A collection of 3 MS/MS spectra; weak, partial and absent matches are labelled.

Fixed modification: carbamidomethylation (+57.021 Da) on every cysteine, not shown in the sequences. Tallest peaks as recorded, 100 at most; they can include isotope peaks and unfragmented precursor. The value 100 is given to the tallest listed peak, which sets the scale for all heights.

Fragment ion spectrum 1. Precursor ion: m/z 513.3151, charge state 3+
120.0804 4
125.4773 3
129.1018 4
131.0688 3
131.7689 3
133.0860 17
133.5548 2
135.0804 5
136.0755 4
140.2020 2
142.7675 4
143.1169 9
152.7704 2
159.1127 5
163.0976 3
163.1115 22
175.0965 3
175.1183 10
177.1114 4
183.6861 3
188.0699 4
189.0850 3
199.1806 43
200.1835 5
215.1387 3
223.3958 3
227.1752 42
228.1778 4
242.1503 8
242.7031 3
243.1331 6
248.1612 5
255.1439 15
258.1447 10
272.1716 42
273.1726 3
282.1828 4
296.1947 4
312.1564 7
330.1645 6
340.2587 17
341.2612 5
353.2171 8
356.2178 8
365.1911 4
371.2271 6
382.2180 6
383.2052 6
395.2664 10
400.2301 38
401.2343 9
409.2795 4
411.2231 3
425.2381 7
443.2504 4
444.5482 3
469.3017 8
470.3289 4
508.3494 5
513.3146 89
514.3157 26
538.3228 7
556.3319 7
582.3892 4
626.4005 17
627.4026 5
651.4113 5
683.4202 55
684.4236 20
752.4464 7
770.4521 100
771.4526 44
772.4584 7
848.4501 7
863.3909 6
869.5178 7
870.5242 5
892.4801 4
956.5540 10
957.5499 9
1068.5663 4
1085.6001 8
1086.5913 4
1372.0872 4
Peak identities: 175.1183 [y1], 272.1716 [y2], 400.2301 [y3], 626.4005 [y5], 683.4202 [y6], 770.4521 [y7], 869.5178 [y8], 956.5540 [y9], 1085.6001 [y10], 227.1752 [b2], 340.2587 [b3], 582.3892 [b5], 255.1439 [y2-NH3], 382.2180 [y3-H2O], 383.2052 [y3-NH3], 752.4464 [y7-H2O], 1068.5663 [y10-NH3], 651.4113 [b6-H2O], 199.1806 [a2], 513.3146 [prec^3], 215.1387 [int. LE-CO], 242.1503 [int. LQ], 243.1331 [int. LE], 258.1447 [int. SGL], 312.1564 [int. LES-H2O], 330.1645 [int. LES], 356.2178 [int. LLE], 371.2271 [int. SGLL], 443.2504 [int. LLES], 469.3017 [int. LLLE], 200.1835 [a2 iso1], 228.1778 [b2 iso1], 273.1726 [y2 iso1], 341.2612 [b3 iso1], 401.2343 [y3 iso1], 627.4026 [y5 iso1], 684.4236 [y6 iso1], 771.4526 [y7 iso1], 772.4584 [y7 iso2], 870.5242 [y8 iso1], 957.5499 [y9 iso1]
Best hit: LLLLESVSGLLQPR (confident, 99%)
Modifications: none | Calculated mass: 1536.9239 Da | Bonds covered: 11 of 13 | Source protein: Proline-, glutamic acid- and leucine-rich protein 1 (PELP1, Q8IZL8) | Taxon: Homo sapiens | Order not shown by the fragments: none

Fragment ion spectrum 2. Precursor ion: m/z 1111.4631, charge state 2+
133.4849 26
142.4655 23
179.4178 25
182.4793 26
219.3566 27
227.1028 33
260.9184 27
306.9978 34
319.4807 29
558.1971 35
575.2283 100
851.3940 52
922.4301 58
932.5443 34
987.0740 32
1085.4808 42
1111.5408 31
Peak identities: 575.2283 [y5], 851.3940 [b8], 922.4301 [b9], 1085.4808 [b10], 558.1971 [y5-NH3], 227.1028 [int. PE]
Best hit: GHLDAELDAYM[Oxidation]AQTDPETND (possible, 60%)

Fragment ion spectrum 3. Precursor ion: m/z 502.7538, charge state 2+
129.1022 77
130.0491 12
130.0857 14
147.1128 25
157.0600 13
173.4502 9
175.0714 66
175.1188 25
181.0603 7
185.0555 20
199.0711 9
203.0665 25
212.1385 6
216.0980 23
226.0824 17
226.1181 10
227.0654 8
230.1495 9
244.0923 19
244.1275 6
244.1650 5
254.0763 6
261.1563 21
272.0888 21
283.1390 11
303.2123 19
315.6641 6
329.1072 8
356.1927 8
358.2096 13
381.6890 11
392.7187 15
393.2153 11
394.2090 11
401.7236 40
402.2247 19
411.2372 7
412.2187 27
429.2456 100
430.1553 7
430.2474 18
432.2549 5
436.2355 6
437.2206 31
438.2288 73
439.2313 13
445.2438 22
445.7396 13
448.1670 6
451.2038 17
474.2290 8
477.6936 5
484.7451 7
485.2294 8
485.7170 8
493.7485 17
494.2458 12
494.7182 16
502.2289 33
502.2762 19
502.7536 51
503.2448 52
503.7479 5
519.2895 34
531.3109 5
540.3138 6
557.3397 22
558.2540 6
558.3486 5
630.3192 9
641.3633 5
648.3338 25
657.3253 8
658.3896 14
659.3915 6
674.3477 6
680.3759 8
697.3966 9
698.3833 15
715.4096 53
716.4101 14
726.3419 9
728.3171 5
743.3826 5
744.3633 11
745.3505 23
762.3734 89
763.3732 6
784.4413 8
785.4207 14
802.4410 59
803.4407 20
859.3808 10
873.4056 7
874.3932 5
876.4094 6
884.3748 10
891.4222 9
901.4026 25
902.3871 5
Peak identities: 147.1128 [y1], 261.1563 [y2], 429.2456 [y4], 557.3397 [y5], 658.3896 [y6], 715.4096 [y7], 358.2096 [y7^2], 802.4410 [y8], 401.7236 [y8^2], 445.2438 [y9^2], 203.0665 [b2], 448.1670 [b5], 129.1022 [y1-H2O], 130.0857 [y1-NH3], 244.1275 [y2-NH3], 411.2372 [y4-H2O], 412.2187 [y4-NH3], 540.3138 [y5-NH3], 641.3633 [y6-NH3], 697.3966 [y7-H2O], 698.3833 [y7-NH3], 785.4207 [y8-NH3], 392.7187 [y8-H2O^2], 393.2153 [y8-NH3^2], 436.2355 [y9-H2O^2], 185.0555 [b2-H2O], 272.0888 [b3-H2O], 329.1072 [b4-H2O], 430.1553 [b5-H2O], 558.2540 [b6-H2O], 726.3419 [b8-H2O], 175.0714 [a2], 493.7485 [prec-H2O^2], 502.7536 [prec^2], 212.1385 [int. TK-H2O], 230.1495 [int. TK], 283.1390 [int. PAN], 402.2247 [y8^2 iso1], 430.2474 [y4 iso1], 494.2458 [prec-H2O^2 iso1], 659.3915 [y6 iso1], 716.4101 [y7 iso1], 803.4407 [y8 iso1]
Best hit: DSSGTKPANK (confident, 99%)
Modifications: none | Calculated mass: 1003.4934 Da | Bonds covered: 8 of 9 | Source protein: Host cell factor 1 (HCFC1, P51610) | Taxon: Homo sapiens | Order not shown by the fragments: P7-A8
Probably mixed in: NENESEKR, charge 2, m/z 503.23; its peaks: 175.1188 [y1], 244.0923 [b2], 303.2123 [y2], 432.2549 [y3], 519.2895 [y4], 648.3338 [y5], 762.3734 [y6], 891.4222 [y7]

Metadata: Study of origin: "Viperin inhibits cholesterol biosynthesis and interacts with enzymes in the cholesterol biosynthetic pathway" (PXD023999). organism=Homo sapiens. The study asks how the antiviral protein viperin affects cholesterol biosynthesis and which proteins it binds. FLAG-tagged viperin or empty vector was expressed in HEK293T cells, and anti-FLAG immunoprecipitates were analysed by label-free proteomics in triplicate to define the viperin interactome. Sample details: strain: HEK293T; material: cells; genotype: 3x-FLAG empty vector; treatment: anti-FLAG pull-down; extract: anti-FLAG immunoprecipitation. Digestion was done with trypsin. Acquisition: HCD on Orbitrap Fusion.